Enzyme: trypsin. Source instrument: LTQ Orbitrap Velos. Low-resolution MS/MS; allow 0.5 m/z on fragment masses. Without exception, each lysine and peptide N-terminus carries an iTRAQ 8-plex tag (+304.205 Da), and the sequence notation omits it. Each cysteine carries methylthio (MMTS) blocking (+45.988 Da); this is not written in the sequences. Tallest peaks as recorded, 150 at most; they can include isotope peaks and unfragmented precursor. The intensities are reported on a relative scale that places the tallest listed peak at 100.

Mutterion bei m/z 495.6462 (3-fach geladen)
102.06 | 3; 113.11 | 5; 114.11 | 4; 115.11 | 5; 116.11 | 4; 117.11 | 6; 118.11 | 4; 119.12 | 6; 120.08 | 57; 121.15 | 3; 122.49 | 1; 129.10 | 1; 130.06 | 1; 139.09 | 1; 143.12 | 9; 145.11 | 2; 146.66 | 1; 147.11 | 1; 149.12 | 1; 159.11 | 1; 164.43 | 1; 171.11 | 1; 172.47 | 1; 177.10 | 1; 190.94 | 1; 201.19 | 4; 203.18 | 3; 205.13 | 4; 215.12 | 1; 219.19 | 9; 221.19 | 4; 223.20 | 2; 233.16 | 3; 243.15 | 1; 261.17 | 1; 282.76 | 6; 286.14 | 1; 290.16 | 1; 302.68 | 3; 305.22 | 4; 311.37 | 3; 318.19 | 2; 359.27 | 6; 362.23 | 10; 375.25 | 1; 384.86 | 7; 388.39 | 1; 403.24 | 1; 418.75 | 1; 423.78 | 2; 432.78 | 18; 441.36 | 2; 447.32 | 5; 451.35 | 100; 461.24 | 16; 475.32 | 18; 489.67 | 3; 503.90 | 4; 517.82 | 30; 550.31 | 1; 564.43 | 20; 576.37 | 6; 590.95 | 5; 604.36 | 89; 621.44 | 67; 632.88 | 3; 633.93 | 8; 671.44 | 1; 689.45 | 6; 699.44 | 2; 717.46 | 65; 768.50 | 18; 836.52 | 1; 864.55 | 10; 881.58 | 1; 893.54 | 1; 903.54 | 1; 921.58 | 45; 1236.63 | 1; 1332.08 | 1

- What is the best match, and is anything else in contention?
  {"GLELFGIK": "high, 99%"}

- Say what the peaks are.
  282.76 -> y2^2+ | 311.37 -> y3^2+ | 359.27 -> b4^2+ | 362.23 -> b1 | 384.86 -> y4^2+ | 432.78 -> b5^2+ | 447.32 -> a2 | 451.35 -> y1 | 461.24 -> b6^2+ | 475.32 -> b2 | 489.67 -> precursor-H2O^3+ | 517.82 -> b7^2+ | 564.43 -> y2 | 576.37 -> a3 | 604.36 -> b3 | 621.44 -> y3 | 699.44 -> b4-H2O | 717.46 -> b4 | 768.50 -> y4 | 864.55 -> b5 | 881.58 -> y5 | 921.58 -> b6